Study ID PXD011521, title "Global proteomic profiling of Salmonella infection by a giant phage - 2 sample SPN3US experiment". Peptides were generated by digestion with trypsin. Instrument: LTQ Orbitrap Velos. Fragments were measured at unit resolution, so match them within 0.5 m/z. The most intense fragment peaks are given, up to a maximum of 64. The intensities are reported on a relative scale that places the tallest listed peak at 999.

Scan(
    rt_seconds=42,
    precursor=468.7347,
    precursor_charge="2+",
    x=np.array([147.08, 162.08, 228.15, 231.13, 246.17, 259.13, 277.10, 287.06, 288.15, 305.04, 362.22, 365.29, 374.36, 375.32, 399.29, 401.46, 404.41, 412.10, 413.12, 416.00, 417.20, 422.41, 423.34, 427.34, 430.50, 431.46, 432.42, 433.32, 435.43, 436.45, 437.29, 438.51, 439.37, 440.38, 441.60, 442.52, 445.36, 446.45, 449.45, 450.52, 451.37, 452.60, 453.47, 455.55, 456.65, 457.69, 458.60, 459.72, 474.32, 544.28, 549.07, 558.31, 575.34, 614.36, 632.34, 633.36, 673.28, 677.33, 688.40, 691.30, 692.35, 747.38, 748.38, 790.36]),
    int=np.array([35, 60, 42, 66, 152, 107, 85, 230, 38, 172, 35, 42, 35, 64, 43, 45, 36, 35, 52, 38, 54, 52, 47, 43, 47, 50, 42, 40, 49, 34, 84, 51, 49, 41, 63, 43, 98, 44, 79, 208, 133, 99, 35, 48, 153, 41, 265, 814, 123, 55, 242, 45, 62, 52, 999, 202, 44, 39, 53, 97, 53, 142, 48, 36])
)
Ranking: {"(+42.01)-FDGTVEVK": "80%"}
Assigned peaks:
- 147.08: y1
- 162.08: a1
- 228.15: y2-H2O
- 246.17: y2
- 277.10: a2
- 287.06: b2-H2O
- 305.04: b2
- 362.22: b3
- 375.32: y3
- 459.72: precursor-H2O²⁺
- 474.32: y4
- 544.28: b5-H2O
- 558.31: y5-NH3
- 575.34: y5
- 614.36: y6-H2O
- 632.34: y6
- 633.36: y6 13C
- 673.28: b6-H2O
- 691.30: b6
- 692.35: b6 13C
- 747.38: y7
- 748.38: y7 13C
- 790.36: b7